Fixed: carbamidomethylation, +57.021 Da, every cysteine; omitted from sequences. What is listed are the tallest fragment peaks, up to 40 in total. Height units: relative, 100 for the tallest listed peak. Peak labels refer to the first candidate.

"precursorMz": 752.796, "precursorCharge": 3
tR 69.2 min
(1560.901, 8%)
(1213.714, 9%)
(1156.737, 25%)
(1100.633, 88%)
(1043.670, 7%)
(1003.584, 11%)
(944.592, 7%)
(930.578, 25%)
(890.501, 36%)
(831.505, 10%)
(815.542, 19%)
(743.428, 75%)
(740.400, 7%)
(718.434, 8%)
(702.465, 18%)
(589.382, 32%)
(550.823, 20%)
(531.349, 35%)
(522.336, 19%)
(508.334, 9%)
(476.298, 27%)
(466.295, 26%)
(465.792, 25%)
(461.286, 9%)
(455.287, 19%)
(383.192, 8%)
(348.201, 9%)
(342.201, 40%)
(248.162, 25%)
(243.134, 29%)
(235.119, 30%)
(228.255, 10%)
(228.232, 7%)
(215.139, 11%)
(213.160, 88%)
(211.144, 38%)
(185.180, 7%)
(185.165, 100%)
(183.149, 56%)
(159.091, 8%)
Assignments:
mz,ion
248.16,y2
531.35,y5
743.43,y7
890.50,y8
1003.58,y9
1100.63,y10
550.82,y10++
1213.71,y11
1560.90,y14
213.16,b2
342.20,b3
455.29,b4
930.58,b8
465.79,b8++
1043.67,b9
522.34,b9++
1156.74,b10
185.17,a2
183.15,LP-CO internal
211.14,LP internal
215.14,IT internal
235.12,PH internal
243.13,LE internal
348.20,PHI internal
383.19,PDGL internal
461.29,PHIL internal
476.30,IKPH internal
466.30,b8++ 13C
Suggested sequence: VLELIKPHILPIFPDGLITK
Estimated probability: 99%
Calculated monoisotopic mass: 2255.3657 Da; Bond coverage: 12 of 19; Protein: Methionine adenosyltransferase (metK, A0A0H3C5U2); Residues: 220-239; Species: Caulobacter vibrioides; Order not fixed by the main ion series: V1-L2, I5-K6, P7-H8, P14-D15, G16-I18, T19-K20

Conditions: The sample was obtained from Caulobacter vibrioides. Recorded for this sample: strain: NA1000 derivative; material: cells; extract: anti-FLAG co-immunoprecipitation after formaldehyde crosslinking. The proteins underwent trypsin digestion. Fragmentation by HCD; spectra measured on Q Exactive Plus.